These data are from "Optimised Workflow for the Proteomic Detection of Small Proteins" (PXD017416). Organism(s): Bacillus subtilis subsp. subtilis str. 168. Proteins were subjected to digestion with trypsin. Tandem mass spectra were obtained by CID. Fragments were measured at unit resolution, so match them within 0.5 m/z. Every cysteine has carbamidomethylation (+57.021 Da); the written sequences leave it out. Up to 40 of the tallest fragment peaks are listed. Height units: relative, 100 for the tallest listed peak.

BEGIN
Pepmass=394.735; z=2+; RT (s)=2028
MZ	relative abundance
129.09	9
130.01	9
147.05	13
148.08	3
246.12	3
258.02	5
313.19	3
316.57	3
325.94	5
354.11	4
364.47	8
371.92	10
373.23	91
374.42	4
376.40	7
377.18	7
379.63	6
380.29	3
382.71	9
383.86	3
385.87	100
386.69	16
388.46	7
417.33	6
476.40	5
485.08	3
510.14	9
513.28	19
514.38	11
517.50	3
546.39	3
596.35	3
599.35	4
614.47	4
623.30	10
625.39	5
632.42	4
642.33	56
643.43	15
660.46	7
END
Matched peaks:
y1+ +K 147.05
y4+ +AAK 417.33
y5+ +E 546.39
b3+ +(carb)-KAE 371.92
b6+ +AAK 642.33
y1-H2O+ 129.09
y1-NH3+ 130.01
y6-H2O+ 599.35
b3-H2O+ 354.11
b6-NH3+ 625.39
parent-H2O++ 385.87
b6+ iso1 643.43
Candidates:
* (carb)-KAEAAKK (prob. 35%)
* K(carb)AEAAKK (prob. 35%)
* none of these (prob. 30%)
Observed mass: 787.455 Da